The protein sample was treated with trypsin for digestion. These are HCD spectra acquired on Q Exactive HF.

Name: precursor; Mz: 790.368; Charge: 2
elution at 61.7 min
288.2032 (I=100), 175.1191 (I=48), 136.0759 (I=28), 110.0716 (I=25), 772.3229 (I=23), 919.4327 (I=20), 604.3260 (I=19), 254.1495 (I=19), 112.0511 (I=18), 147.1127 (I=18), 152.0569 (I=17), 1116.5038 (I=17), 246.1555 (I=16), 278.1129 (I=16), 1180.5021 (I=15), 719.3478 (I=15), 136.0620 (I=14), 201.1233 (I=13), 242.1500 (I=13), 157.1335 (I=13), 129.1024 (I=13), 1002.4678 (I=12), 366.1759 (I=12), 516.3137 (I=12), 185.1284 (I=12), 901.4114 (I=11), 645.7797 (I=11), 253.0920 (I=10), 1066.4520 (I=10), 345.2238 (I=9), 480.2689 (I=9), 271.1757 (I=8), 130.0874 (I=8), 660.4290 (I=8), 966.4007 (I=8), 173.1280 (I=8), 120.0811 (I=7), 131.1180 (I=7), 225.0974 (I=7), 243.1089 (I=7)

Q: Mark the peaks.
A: 175.1191: y1 +R | 246.1555: y2 +A | 345.2238: y3 +V | 604.3260: y5 +MQ | 719.3478: y6 +D | 919.4327: y8 +EA | 1066.4520: y9 +M(+15.99) | 1180.5021: y10 +N | 901.4114: y8-H2O | 1002.4678: y9-CH4SO | 1116.5038: y10-CH4SO | 645.7797: y11-H2O^2+ | 254.1495: b3-H2O | 772.3229: b7-H2O

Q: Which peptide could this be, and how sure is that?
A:
- GTLQNM(+15.99)EADMQVAR (prob. 99%)

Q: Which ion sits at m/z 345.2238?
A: Ion y3 is the peak at m/z 345.2238: the last 3 residues (VAR), charge 1+.